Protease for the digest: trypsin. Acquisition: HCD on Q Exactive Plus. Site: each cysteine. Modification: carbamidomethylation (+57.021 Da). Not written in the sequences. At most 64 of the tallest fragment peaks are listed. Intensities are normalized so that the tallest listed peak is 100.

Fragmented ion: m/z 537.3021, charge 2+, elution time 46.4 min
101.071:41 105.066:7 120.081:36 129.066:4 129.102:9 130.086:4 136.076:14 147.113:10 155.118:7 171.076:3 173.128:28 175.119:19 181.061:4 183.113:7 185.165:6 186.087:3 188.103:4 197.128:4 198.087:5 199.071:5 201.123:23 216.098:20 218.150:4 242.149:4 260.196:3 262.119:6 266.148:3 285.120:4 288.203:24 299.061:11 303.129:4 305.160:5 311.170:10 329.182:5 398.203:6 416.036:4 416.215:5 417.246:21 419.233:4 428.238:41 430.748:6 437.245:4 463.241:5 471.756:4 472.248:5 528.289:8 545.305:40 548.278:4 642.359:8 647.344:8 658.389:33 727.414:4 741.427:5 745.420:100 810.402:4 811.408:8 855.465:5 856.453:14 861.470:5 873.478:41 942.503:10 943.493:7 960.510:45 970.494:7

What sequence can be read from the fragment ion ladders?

Precursor m/z = 537.3021, charge = 2+, neutral mass = 1072.590 Da.

Start at 19.018 (water plus a proton) and follow the y series from the C-terminus:
y1 175.119: +156.101 = R
y2 288.203: +113.084 = L/I
y3 417.246: +129.043 = E
y4 545.305: +128.059 = Q
y5 658.389: +113.084 = L/I
y6 745.420: +87.031 = S
y7 873.478: +128.058 = Q
y8 960.510: +87.032 = S
Delta mass, final y ion to intact peptide (MH+): 113.09 = L/I

The b ions, taken from the N-terminus, build up from a proton (1.007):
b2 201.123: +200.116 = possibly L/I + S, or T + V (order not shown)
b3 329.182: +128.059 = Q
b4 416.215: +87.033 = S

The peptide matched here is LSQSLQELR; its mass is calculated as 1072.588 Da. The steps do not tell L from I, so the letters chosen there are not shown by the ladders.

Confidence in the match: high, 99%
Ions assigned: imm Q at 101.07; a2 at 173.13; y1 at 175.12; b2-H2O at 183.11; internal SQ-CO at 188.10; internal SQ-H2O at 198.09; b2 at 201.12; internal SQ at 216.10; internal LQ at 242.15; internal SQS-H2O at 285.12; y2 at 288.20; internal SQS at 303.13; b3-H2O at 311.17; b3 at 329.18; b4-H2O at 398.20; b4 at 416.22; y3 at 417.25; y7-H2O++ at 428.24; y7++ at 437.25; y8-H2O++ at 471.76; y8-NH3++ at 472.25; y4 at 545.31; y5 at 658.39; y6-H2O at 727.41; y6 at 745.42; y7-H2O at 855.47; y7-NH3 at 856.45; y7 at 873.48; y8-H2O at 942.50; y8-NH3 at 943.49; y8 at 960.51